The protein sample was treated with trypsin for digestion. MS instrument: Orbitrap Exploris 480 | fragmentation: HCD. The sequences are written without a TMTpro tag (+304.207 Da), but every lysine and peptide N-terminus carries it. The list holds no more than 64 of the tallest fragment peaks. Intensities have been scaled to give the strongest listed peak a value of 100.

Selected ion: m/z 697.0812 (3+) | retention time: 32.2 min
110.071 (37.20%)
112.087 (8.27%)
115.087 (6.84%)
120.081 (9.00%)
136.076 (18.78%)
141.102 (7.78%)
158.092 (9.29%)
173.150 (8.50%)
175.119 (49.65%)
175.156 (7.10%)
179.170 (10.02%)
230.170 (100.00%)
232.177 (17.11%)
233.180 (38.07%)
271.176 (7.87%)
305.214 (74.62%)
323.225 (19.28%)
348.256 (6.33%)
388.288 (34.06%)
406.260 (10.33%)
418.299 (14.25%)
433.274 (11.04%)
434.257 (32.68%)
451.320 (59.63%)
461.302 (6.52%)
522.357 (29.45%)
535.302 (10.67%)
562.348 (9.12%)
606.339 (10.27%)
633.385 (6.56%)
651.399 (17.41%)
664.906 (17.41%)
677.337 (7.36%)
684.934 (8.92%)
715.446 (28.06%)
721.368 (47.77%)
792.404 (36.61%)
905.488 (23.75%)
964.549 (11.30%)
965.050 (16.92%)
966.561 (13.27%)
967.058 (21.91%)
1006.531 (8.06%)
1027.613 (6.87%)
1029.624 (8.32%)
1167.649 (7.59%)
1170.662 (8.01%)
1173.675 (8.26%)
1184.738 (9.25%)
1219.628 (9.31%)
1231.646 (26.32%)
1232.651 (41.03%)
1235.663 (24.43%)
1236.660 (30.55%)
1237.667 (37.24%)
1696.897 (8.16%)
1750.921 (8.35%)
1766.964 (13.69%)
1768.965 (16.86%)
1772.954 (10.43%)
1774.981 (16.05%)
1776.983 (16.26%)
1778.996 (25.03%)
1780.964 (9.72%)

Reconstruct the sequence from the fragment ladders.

Neutral precursor mass: 2088.222 Da, from m/z 697.0812 at charge 3+.

Beginning at water plus a proton (19.018), read the y ions from the C-terminus:
y1 451.320: +432.302 = K(+304.21)
y2 522.357: +71.037 = A
y3 651.399: +129.042 = E
y5 1184.738: +533.339 = perhaps K(+304.21) + T (order unknown)
Interval from the last y ion to the full peptide (MH+): 904.49 = a stretch that the mass alone does not identify

Beginning at a proton (1.007), read the b ions from the N-terminus:
b1 434.257: +433.250 = E with the terminal +304.21
b2 535.302: +101.045 = T
b3 606.339: +71.037 = A
b4 721.368: +115.029 = D
b5 792.404: +71.036 = A
b6 905.488: +113.084 = L/I
b7 1006.531: +101.043 = T

Between the cleavages of b 1006.531 and y 651.399, by the precursor mass: 432.31 = K(+304.21)

So the match is ETADAITKEAK, and its mass works out to 2088.225 Da. The mass differences alone cannot distinguish L from I.

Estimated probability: 0.99
Explained peaks: cleaved tag 305.214; y(1) 451.320; b(4) 721.368; b(5) 792.404; b(1) 434.257; y(2) 522.357; b(6) 905.488; y(3) 651.399; b(2) 535.302; a(1) 406.260; b(3) 606.339; y(5) 1184.738; y(7)^2+ 684.934; b(7) 1006.531; y(3)-H2O 633.385